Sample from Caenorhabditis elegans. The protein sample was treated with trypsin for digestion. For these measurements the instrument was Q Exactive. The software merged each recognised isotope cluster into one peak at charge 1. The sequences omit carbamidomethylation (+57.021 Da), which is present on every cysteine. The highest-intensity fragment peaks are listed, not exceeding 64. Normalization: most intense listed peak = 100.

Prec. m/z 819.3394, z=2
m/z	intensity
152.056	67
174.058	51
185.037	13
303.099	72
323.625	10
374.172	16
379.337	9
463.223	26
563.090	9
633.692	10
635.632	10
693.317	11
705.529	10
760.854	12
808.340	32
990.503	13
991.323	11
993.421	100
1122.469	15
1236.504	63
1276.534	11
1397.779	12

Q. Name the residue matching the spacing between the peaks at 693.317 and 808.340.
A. The gap equals 115.023 and corresponds to aspartate (D), which has a residue mass of 115.027.

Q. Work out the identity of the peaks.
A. 463.223: y5, 693.317: y7 +TE, 808.340: y8 +D, 993.421: y10 +GQ, 1122.469: y11 +E, 1236.504: y12 +N, 174.058: b1 +(ac)-M, 303.099: b2 +E, 374.172: a3

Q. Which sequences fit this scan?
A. (ac)-MEVNEGQDTEGGSSR
Confidence: 99%

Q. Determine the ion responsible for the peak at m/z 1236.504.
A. The peak at m/z 1236.504 comes from y12, that is, the last 12 residues (NEGQDTEGGSSR), charge 1+.